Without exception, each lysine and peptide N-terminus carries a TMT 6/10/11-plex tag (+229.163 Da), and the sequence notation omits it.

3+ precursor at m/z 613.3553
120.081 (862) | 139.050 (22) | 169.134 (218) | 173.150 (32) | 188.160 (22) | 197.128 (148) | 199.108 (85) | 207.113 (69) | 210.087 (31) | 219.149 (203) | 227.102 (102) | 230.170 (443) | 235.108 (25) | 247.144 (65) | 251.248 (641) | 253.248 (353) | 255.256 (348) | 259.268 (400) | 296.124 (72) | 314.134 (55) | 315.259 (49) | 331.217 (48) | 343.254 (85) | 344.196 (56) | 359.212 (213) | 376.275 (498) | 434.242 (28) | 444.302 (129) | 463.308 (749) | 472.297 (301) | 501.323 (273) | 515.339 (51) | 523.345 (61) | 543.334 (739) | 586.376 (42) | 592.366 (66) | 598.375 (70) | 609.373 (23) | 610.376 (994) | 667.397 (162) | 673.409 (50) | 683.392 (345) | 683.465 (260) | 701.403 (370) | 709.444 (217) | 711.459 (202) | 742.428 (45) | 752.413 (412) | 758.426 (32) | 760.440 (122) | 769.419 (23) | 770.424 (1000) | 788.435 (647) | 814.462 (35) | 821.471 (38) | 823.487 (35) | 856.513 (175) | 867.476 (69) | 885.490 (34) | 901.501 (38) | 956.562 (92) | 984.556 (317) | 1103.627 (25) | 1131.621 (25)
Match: LTGPIPESFGSFK
Confidence: near certain, 99%
Could also be: none close
Modified residues: only the fixed ones
Elemental formula: C81[13C]8H138N16[15N]2O23
Calculated mass: 1837.0391 Da
Error: +2.7 ppm
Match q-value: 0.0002
Measured neutral mass: 1837.044 Da
Order taken from the database: P6-E7
Assigned peaks:
y(3) 610.38
F immonium 120.08
y(1) 376.28
whole tag 230.17
b(3) 501.32
a(5) 683.47
b(5) 711.46
y(4) 667.40
b(2) 444.30
b(1) 343.25
int(PES-H2O) 296.12
b(4) 598.38
y(3)-H2O 592.37
y(2) 523.35
int(PES) 314.13
a(1) 315.26
y(6) 901.50
y(5) 814.46
Looks chimeric with: ELAASSPVFVFSK, 3+, precursor 614.03. Ions: y(2) 463.31, b(2) 472.30, b(3) 543.33, b(5) 701.40, y(4) 709.44, b(6) 788.44, y(5) 856.51, b(7) 885.49, b(8) 984.56, b(9) 1131.62

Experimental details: Organism: Lathyrus oleraceus subsp. oleraceus. Sample details: material: seed protein isolate. enzyme=trypsin. Measured on Q Exactive.